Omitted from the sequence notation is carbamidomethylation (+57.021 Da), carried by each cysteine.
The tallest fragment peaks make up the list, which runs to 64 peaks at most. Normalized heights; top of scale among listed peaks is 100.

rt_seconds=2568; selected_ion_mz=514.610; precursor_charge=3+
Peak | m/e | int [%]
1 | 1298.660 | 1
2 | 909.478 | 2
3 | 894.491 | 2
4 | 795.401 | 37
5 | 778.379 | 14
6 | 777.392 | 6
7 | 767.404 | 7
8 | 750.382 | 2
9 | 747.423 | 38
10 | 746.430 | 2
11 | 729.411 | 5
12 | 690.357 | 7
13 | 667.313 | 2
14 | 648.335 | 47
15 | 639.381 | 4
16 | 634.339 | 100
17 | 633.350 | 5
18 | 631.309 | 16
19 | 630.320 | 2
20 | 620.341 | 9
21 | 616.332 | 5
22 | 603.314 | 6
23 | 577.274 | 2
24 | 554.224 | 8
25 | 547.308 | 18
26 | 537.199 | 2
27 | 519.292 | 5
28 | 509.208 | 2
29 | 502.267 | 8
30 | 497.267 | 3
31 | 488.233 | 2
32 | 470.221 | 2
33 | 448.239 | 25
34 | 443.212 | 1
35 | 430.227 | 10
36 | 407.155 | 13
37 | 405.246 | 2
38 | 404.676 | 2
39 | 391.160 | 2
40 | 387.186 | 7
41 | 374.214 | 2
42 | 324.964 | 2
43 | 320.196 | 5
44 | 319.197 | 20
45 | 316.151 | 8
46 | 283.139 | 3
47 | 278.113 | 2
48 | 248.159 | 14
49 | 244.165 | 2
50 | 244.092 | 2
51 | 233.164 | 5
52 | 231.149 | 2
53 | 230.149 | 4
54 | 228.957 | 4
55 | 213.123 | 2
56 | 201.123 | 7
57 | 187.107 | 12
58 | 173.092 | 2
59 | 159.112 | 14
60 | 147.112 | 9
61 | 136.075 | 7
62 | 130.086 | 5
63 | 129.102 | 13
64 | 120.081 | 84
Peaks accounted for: y1 +K (147.112), y2 +T (248.159), y3 +A (319.197), y4 +Q[Deamidated] (448.239), y5 +V (547.308), y6 +S (634.339), y7 +I (747.423), y7++ (374.214), y8 +F (894.491), b3 +KIY (405.246), b4 +N (519.292), b5 +E (648.335), b6 +F (795.401), y1-H2O (129.102), y1-NH3 (130.086), y2-H2O (230.149), y4-H2O (430.227), y6-H2O (616.332), y7-H2O (729.411), b4-NH3 (502.267), b5-H2O (630.320), b5-NH3 (631.309), b6-H2O (777.392), b6-NH3 (778.379), b10-H2O++ (603.314), a5 (620.341), a6 (767.404), int. SV-CO (159.112), int. AT (173.092), int. SV (187.107), int. IS (201.123), int. NE (244.092), int. YN (278.113), int. SVQ[Deamidated] (316.151), int. SVQ[Deamidated]A (387.186), int. NEF (391.160), int. YNE (407.155), int. YNEF (554.224), imm. F (120.081), imm. Y (136.075)
Interpretation: KIYNEFISVQ[Deamidated]ATK
Probability: 0.99
Modifications: deamidation on Q10
Protein match: Regulator of G-protein signaling 4 (RGS4, P49798)
Residues: 113-125
Observed mass: 1540.808 Da
Stretches of unproven order: K1-Y3

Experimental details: Sample origin: Homo sapiens. Proteolysis: trypsin. The data were collected using HCD fragmentation.